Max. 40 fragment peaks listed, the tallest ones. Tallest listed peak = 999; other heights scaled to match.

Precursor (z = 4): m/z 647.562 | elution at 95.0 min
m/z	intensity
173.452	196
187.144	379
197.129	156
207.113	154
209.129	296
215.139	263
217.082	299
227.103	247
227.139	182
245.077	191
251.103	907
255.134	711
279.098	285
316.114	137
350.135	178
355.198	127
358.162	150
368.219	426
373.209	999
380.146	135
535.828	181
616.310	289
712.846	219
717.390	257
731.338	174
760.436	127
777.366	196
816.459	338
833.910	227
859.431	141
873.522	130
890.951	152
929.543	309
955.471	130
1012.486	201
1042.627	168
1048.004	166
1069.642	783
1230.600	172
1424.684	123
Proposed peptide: ITDYADELLEGHEEIKDGWPEK, 99%
Molecular formula: C115H171N27O41
Monoisotopic mass: 2586.2126 Da
Matched intensity: 41%
Cleavages seen: 11 of 21
Protein match: Leucine--tRNA ligase (leuS, Q8RIQ3)
Measured neutral mass: 2586.219 Da
Residues whose order the peaks leave open: I1-T2, D3-Y4, D6-L8, G11-H12, E13-I15, G18-W19, P20-K22
Ion assignments:
  187.144 a2
  197.129 b2-H2O
  215.139 b2
  316.114 int ADE
  350.135 int DYA
  355.198 y3-H2O
  358.162 int DEL
  373.209 y3
  380.146 int TDY
  616.310 y5
  712.846 y12^2
  731.338 y6
  777.366 y13^2
  833.910 y14^2
  859.431 y7
  1012.486 y17^2
  1048.004 y18^2
  1230.600 y10
  1424.684 y12

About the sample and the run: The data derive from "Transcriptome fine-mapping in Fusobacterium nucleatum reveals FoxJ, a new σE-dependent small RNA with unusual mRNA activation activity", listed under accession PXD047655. The sample derives from Fusobacterium nucleatum subsp. nucleatum ATCC 23726. The sample: strain: ATCC 23726; material: cells; genome: NZ_CP028109.1. For digestion, trypsin was used. The peptide ions were fragmented by HCD; the mass spectrometer was Orbitrap Fusion.